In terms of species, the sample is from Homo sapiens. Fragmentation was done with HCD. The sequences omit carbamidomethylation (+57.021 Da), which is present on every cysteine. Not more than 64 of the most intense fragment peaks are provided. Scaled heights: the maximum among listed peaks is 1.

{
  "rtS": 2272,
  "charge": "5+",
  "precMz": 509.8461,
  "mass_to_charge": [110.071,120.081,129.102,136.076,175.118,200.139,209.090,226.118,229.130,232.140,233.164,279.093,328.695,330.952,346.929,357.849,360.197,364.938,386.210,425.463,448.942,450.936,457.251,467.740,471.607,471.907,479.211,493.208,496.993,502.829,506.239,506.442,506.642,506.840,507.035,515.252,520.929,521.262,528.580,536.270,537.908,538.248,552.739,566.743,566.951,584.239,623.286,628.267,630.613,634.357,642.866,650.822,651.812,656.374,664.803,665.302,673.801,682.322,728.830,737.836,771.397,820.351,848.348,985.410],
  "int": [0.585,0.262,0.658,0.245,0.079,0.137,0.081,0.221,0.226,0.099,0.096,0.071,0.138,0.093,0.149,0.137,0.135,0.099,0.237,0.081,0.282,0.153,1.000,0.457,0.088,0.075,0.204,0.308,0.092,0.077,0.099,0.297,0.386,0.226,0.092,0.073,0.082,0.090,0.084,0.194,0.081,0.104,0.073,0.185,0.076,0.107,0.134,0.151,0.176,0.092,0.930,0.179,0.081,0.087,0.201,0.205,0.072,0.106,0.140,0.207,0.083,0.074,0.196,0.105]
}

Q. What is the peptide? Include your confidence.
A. (-17.03)-QDNSRYTHFLTQHYDAKPQGR
Reliability: 99%
Other candidates: none in contention

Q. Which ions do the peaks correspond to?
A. immonium H at 110.071, immonium F at 120.081, immonium Y at 136.076, y1 at 175.118, internal AK at 200.139, internal PQ at 226.118, y4²⁺ at 229.130, y2 at 232.140, y6²⁺ at 328.695, y9³⁺ at 357.849, y3 at 360.197, y7²⁺ at 386.210, y4 at 457.251, y8²⁺ at 467.740, y12³⁺ at 471.907, b8²⁺ at 493.208, p-H2O⁵⁺ at 506.239, p-NH3⁵⁺ at 506.442, p-NH3⁵⁺ isotope at 506.642, p-NH3⁵⁺ 2nd isotope at 506.840, y13³⁺ at 520.929, y13³⁺ isotope at 521.262, y9²⁺ at 536.270, b13³⁺ at 537.908, b13³⁺ isotope at 538.248, b9²⁺ at 566.743, b5 at 584.239, b10²⁺ at 623.286, b15³⁺ at 630.613, y11²⁺ at 650.822, y6 at 656.374, b11-H2O²⁺ at 664.803, b11-NH3²⁺ at 665.302, b11²⁺ at 673.801, b12-H2O²⁺ at 728.830, b12²⁺ at 737.836, y7 at 771.397, a7 at 820.351, b7 at 848.348, b8 at 985.410